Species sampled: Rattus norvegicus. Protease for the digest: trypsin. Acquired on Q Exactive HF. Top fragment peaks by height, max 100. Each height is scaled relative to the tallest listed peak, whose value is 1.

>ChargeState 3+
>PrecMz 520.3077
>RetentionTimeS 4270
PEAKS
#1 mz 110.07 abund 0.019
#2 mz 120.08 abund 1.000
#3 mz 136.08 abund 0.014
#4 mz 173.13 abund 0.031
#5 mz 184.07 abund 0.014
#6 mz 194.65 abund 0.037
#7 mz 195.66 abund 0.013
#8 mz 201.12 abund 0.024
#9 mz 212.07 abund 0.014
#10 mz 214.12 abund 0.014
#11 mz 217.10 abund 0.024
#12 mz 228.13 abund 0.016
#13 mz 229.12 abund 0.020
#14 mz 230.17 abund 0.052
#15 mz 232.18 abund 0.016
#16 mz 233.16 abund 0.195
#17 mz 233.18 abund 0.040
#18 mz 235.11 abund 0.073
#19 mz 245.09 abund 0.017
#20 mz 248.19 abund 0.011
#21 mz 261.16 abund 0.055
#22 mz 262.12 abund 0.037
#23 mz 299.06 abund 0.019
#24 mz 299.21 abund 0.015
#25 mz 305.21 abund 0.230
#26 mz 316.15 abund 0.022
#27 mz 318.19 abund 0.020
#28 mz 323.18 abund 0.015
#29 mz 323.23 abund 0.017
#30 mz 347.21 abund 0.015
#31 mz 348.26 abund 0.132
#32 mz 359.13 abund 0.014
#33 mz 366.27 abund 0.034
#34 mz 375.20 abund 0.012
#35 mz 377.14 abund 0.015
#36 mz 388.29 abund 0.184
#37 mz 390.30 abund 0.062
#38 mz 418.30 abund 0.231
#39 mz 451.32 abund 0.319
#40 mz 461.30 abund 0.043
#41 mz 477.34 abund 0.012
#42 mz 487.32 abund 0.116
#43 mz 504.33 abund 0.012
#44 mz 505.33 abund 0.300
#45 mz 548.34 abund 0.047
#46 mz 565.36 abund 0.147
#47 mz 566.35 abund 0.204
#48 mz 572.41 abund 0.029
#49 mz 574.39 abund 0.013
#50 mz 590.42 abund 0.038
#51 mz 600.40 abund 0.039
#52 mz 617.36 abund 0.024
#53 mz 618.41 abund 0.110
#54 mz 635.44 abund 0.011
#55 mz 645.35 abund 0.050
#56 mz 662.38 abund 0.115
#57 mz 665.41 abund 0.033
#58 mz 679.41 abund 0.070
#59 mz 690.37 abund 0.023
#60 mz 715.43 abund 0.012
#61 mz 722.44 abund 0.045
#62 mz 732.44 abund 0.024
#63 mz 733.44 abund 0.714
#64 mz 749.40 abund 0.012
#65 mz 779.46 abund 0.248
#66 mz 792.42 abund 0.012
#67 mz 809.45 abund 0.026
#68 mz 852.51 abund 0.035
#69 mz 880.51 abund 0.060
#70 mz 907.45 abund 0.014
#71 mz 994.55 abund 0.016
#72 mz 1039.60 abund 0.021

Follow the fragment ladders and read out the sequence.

The precursor ion at m/z 520.3077 carries charge 3+, so its neutral mass is 1557.901 Da.

The y-ion series, read from the C-terminus, with a start of 19.018 (water plus a proton):
y1 451.32: +432.30 = K(+304.21)
y2 565.36: +114.04 = N
y3 679.41: +114.05 = N
Spacing between the final y ion and MH+: 879.50 = residues left unassigned

Starting from a proton (1.007), the b series reads from the N-terminus:
b1 418.30: +417.29 = L/I with the terminal +304.21
b2 505.33: +87.03 = S
b3 618.41: +113.08 = L/I
b4 733.44: +115.03 = D
b5 880.51: +147.07 = F
b6 994.55: +114.04 = N
How far from the last b ion to MH+ minus water? 546.35 = a mass that would fit K(+304.21) + N

(+304.21)-ISLDFNNK(+304.21) is the matched peptide, and its calculated mass is 1557.901 Da. The ladders do not distinguish L from I.

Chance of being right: 99%
Marked peaks: [(451.32, "y1"), (565.36, "y2"), (679.41, "y3"), (418.30, "b1"), (505.33, "b2"), (618.41, "b3"), (733.44, "b4"), (880.51, "b5"), (994.55, "b6"), (548.34, "y2-NH3"), (662.38, "y3-NH3"), (809.45, "y4-NH3"), (487.32, "b2-H2O"), (600.40, "b3-H2O"), (715.43, "b4-H2O"), (390.30, "a1"), (477.34, "a2"), (590.42, "a3"), (852.51, "a5"), (173.13, "int SL-CO"), (201.12, "int SL"), (229.12, "int LD"), (262.12, "int FN"), (316.15, "int SLD"), (377.14, "int DFN"), (120.08, "Imm-F"), (305.21, "tag ion")]